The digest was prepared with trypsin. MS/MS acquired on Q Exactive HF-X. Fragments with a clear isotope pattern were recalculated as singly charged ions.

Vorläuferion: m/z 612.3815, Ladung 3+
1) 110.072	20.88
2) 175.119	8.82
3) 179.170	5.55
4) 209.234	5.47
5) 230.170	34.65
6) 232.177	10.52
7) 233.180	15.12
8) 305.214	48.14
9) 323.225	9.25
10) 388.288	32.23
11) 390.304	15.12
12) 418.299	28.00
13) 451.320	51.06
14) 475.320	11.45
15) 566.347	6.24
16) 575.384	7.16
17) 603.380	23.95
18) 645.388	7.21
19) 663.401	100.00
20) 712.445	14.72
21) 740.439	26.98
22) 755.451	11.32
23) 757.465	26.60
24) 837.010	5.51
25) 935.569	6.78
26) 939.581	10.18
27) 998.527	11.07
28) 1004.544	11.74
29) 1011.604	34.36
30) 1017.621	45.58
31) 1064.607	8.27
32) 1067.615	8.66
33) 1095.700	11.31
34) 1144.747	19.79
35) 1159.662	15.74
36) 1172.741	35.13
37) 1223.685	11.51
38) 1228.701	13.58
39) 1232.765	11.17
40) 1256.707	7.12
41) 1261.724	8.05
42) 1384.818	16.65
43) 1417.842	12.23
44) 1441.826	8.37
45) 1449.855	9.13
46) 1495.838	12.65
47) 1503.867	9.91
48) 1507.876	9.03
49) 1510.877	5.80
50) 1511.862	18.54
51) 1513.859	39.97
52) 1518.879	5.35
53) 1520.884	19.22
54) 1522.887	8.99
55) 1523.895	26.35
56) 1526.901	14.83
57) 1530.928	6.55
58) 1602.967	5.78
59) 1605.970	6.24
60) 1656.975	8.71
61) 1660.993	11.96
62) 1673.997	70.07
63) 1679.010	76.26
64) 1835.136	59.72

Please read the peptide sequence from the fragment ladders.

Precursor: m/z 612.3815; charge: 3+; neutral mass: 1834.123 Da.

Series: y; read from: C-terminus; start: water plus a proton (19.018):
y1 451.320: +432.302 = K(+304.21)
y2 566.347: +115.027 = D
y3 663.401: +97.054 = P
y4 1095.700: +432.299 = K(+304.21)
y5 1232.765: +137.065 = H
y7 1417.842: +185.077 = a mass that would fit A + N, or G + Q
Beyond the last y ion, up to the whole peptide (MH+): 417.29 = L/I with the terminal +304.21

b ladder as read from the N-terminus, with a proton (1.007) as the base:
b1 418.299: +417.292 = L/I with the terminal +304.21
b2 475.320: +57.021 = G
b3 603.380: +128.060 = Q
b4 740.439: +137.059 = H
b5 1172.741: +432.302 = K(+304.21)
b7 1384.818: +212.077 = a mass that would fit D + P
Taking water and the last b ion from MH+ leaves 432.30 = K(+304.21)

This spectrum was matched to (+304.21)-IGQHK(+304.21)PDK(+304.21), which has a computed mass of 1834.125 Da. These steps cannot tell L from I.

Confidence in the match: 99%
Fragment assignments: 110.072: immonium H; 305.214: whole tag; 390.304: a1; 418.299: b1; 451.320: y1; 475.320: b2; 566.347: y2; 575.384: a3; 603.380: b3; 645.388: y3-H2O; 663.401: y3; 712.445: a4; 740.439: b4; 755.451: internal GQHK(+304.21); 1095.700: y4; 1144.747: a5; 1172.741: b5; 1232.765: y5; 1384.818: b7; 1417.842: y7; 1835.136: prec